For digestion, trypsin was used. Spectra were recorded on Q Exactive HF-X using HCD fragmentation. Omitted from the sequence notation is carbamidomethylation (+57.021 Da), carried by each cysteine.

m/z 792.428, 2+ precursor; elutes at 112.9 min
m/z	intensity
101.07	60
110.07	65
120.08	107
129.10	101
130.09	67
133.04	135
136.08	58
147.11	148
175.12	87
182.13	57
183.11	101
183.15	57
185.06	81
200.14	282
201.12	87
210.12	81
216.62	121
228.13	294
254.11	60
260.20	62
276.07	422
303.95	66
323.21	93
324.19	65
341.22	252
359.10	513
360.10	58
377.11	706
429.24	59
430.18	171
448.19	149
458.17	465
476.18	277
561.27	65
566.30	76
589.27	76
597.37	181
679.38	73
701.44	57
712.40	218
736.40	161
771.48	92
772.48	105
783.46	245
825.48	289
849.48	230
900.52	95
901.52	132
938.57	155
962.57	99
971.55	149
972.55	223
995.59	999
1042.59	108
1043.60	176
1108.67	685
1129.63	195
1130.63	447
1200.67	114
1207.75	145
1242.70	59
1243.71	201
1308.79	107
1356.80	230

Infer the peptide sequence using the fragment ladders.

With a charge of 2+, the precursor at m/z 792.428 amounts to 1582.841 Da as a neutral molecule.

y ions read from the C-terminal end; the starting point is water plus a proton (19.018):
y1 147.11: +128.09 = K
y2 260.20: +113.09 = L/I
y(n) 597.37: +337.17 = an unresolved gap
y(n) 712.40: +115.03 = D
y(n) 825.48: +113.08 = L/I
y(n) 938.57: +113.09 = L/I
y(n) 995.59: +57.02 = G
y(n) 1108.67: +113.08 = L/I
y(n) 1207.75: +99.08 = V
y(n) 1308.79: +101.04 = T
Step from the final y ion to the whole peptide (MH+): 275.06 = a mass that would fit C(+57.02) + D

The b ladder begins at 1.007 (a proton) and is read from the N-terminus:
b2 276.07: +275.06 = a mass that would fit C(+57.02) + D
b3 377.11: +101.04 = T
b4 476.18: +99.07 = V
b5 589.27: +113.09 = L/I

These singly charged ions give only part of the sequence: {275.06}TVLGLLD{337.17}LK. Mass does not tell L from I, so L stands for either.

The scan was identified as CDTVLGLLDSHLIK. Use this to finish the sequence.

C(+57.02)D accounts for the 275.06 gap (calc. 275.058).
SHL accounts for the 337.17 gap (calc. 337.175).
The whole peptide comes to 1582.839 Da, against 1582.841 measured.

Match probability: 99%
Peaks accounted for: immonium H (110.07) | y1-H2O (129.10) | y1-NH3 (130.09) | a1 (133.04) | y1 (147.11) | int TV-H2O (183.11) | int TV (201.12) | y2 (260.20) | b2 (276.07) | b3-H2O (359.10) | b3 (377.11) | int DTVL (429.24) | a4 (448.19) | b4-H2O (458.17) | b4 (476.18) | a5 (561.27) | b5 (589.27) | y5 (597.37) | y6 (712.40) | y7 (825.48) | y8 (938.57) | y9 (995.59) | y10 (1108.67) | y11 (1207.75) | y12 (1308.79)